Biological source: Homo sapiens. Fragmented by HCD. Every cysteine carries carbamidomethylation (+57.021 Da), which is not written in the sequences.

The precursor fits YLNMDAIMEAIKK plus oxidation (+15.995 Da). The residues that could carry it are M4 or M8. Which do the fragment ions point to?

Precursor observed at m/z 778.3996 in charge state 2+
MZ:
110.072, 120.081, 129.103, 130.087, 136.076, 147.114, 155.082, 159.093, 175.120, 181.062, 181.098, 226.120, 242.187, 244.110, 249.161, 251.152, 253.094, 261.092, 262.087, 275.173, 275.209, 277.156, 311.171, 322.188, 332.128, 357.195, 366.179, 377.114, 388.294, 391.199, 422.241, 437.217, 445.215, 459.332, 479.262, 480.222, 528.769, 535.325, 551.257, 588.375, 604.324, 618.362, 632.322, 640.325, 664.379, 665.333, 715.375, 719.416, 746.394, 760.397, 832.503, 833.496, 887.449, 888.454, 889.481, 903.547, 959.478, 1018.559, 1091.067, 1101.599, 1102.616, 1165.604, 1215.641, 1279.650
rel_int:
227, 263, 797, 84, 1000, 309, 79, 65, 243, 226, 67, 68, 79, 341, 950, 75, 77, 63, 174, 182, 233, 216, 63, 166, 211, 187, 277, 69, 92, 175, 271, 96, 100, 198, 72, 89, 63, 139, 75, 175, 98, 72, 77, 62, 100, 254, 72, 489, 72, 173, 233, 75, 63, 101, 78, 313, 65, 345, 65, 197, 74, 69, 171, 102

What is seen for y6 at 719.416, y8 at 903.547 and y9 at 1018.559 fits M4 and does not fit M8. The site turns out to be M4: YLNM(ox)DAIMEAIKK.

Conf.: very high, 99%
Identified fragments:
  147.114 y1
  275.209 y2
  388.294 y3
  459.332 y4
  588.375 y5
  719.416 y6
  832.503 y7
  903.547 y8
  1018.559 y9
  1165.604 y10
  1279.650 y11
  640.325 y11++
  277.156 b2
  391.199 b3
  129.103 y1-H2O
  130.087 y1-NH3
  1101.599 y10-CH4SO
  1215.641 y11-CH4SO
  249.161 a2
  242.187 int. IK
  261.092 int. ME
  262.087 int. NM(ox)
  332.128 int. MEA
  377.114 int. NM(ox)D
  445.215 int. AIME
  136.076 imm. Y